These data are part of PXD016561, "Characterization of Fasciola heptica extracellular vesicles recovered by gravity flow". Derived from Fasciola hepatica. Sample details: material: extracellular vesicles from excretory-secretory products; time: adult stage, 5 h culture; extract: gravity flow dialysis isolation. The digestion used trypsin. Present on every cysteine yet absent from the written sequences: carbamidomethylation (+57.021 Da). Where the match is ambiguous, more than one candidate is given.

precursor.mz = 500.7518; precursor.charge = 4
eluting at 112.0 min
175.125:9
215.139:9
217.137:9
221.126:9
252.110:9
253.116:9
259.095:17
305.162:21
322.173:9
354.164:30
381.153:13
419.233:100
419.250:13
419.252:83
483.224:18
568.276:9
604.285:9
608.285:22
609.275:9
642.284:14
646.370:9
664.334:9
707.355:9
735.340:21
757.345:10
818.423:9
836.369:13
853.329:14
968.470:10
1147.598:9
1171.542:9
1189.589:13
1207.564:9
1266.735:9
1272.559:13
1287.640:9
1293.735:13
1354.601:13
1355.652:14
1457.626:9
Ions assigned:
- y_3, 419.233
- b_3-H2O, 354.164
- y_2-NH3, 305.162
- int(HNE), 381.153
- b_11, 1354.601
- a_2, 215.139
- b_10 2+, 604.285
- y_5, 646.370
- b_10, 1207.564
- y_10, 1287.640
Likeliest peptide: ELEEVLNHNEFNIPFR (confidence 90%)
Chemical formula: C90H134N24O28; Monoisotopic mass: 1998.9799 Da; Error: -0.9 ppm; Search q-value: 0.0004; Protein: Otoferlin (D915_003628, A0A4E0S279); Position in protein: 1530-1545; Protein's organism: Fasciola hepatica; Measured neutral mass: 1998.978 Da; Order taken from the database: E1-L6, N7-E10, N12-I13, P14-R16